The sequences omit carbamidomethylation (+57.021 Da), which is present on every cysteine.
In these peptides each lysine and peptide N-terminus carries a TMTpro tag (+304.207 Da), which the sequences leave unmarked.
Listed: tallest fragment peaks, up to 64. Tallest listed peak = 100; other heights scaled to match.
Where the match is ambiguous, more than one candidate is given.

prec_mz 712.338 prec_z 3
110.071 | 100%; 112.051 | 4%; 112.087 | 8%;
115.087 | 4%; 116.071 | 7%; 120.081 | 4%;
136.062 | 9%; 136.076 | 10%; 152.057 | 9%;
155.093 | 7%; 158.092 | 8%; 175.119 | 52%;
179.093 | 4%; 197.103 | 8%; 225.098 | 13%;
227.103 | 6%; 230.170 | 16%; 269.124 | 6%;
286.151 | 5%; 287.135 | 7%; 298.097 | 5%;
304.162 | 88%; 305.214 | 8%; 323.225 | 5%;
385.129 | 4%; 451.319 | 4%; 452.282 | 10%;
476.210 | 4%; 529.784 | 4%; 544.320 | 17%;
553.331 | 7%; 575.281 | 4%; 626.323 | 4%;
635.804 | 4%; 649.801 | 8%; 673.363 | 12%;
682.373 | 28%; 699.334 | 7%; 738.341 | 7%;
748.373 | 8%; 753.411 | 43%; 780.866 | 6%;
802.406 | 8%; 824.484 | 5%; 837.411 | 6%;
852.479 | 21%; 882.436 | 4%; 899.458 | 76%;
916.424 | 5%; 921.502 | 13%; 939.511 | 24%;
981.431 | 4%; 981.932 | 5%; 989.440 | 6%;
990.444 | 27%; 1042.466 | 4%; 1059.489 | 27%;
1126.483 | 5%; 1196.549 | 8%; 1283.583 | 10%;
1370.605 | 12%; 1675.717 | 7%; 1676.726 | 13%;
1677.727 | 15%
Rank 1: SGCRPFCEVYVGDER
Estimated probability: 99%
Calculated mass: 2133.9896 Da
Matched intensity: 30%
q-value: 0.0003
Annotation: immonium R-NH3 (112.087); immonium F (120.081); immonium Y (136.076); y1-NH3 (158.092); y1 (175.119); y2-H2O (286.151); y2-NH3 (287.135); y2 (304.162); cleaved tag (305.214); y4 (476.210); y5 (575.281); b8++ (649.801); b9++ (699.334); y6 (738.341); b4-NH3 (748.373); b10++ (780.866); y7 (837.411); b13++ (916.424); y9 (1126.483); y11 (1370.605)
Likely also present: FTEAVSHCPEEGQLAR (3+), giving y5 (544.320); b2 (553.331); y6 (673.363); b3 (682.373); b4 (753.411); y7 (802.406); b5 (852.479); y8 (899.458); b6 (939.511); y9 (1059.489); y10 (1196.549); y11 (1283.583)

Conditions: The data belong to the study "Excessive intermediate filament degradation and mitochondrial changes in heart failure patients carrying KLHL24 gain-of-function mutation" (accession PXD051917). This sample is of Homo sapiens origin. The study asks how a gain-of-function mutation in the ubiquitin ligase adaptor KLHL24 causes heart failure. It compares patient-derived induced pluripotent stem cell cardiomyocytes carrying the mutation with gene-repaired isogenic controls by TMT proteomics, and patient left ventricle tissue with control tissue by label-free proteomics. The proteins were cleaved with trypsin. Instrument: Orbitrap Exploris 480, HCD.